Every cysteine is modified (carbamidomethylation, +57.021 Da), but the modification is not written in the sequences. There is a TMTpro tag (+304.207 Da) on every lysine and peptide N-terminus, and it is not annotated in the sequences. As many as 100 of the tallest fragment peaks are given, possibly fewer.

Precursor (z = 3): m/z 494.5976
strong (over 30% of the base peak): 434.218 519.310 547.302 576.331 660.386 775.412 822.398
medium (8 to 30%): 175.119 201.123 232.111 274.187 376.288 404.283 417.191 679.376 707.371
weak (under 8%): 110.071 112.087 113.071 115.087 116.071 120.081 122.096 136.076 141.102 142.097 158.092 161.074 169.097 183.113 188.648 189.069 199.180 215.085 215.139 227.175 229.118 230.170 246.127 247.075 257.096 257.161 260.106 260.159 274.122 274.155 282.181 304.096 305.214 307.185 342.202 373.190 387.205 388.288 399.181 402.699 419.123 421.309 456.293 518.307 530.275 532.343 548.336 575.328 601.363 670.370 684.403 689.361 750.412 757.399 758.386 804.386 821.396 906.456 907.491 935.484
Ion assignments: 175.12 y1 +R; 274.19 y2 +V; 434.22 y3 +C; 547.30 y4 +L; 274.16 y4^2; 660.39 y5 +I; 775.41 y6 +D; 906.46 y7 +M; 404.28 b1 +V; 519.31 b2 +D; 576.33 b3 +G; 707.37 b4 +M; 822.40 b5 +D; 935.48 b6 +I; 158.09 y1-17; 257.16 y2-17; 417.19 y3-17; 530.28 y4-17; 757.40 y6-18; 758.39 y6-17; 689.36 b4-18; 804.39 b5-18; 376.29 a1; 548.34 a3; 679.38 a4; 907.49 a6; 161.07 int GM-28; 189.07 int GM; 199.18 int IL-28; 201.12 int DI-28; 227.18 int IL; 229.12 int DI; 232.11 int CV-28; 246.13 int LC-28; 247.08 int MD; 260.11 int CV; 274.12 int LC; 304.10 int DGM; 342.20 int DIL; 373.19 int LCV; 387.21 int ILC; 419.12 int DGMD; 112.09 imm(R-17); 305.21 tag ion
Best candidate: VDGMDILCVR [99%]
Modifications: only the fixed ones | Elemental formula: C56[13C]7H109N15[15N]2O19S2 | Calculated mass: 1480.7703 Da | Precursor error: +0.5 ppm | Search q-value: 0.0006 | Source protein: Pyruvate dehydrogenase E1 component subunit alpha, somatic form, mitochondrial (Pdha1, P35486) | Observed mass: 1480.771 Da | Stretches of unproven order: none

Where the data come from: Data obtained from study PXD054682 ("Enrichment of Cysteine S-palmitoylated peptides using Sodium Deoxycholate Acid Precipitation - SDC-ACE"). The study covers Acyrthosiphon pisum and Mus musculus. Recorded for this sample: material: tissue membrane protein fraction (pooled TMT mix of six tissues); tmt channels: kidney, heart, brain, liver, brown adipose tissue, white adipose tissue (2 replicates each), tissue mixture; extract: SDC-ACE enriched de-palmitoylated peptides; method: TMTpro labelling, high pH RP fractionation, Orbitrap Exploris 480, HCD; fraction: high pH fraction 04. The peptides result from digestion with trypsin. Fragment ions were generated by HCD.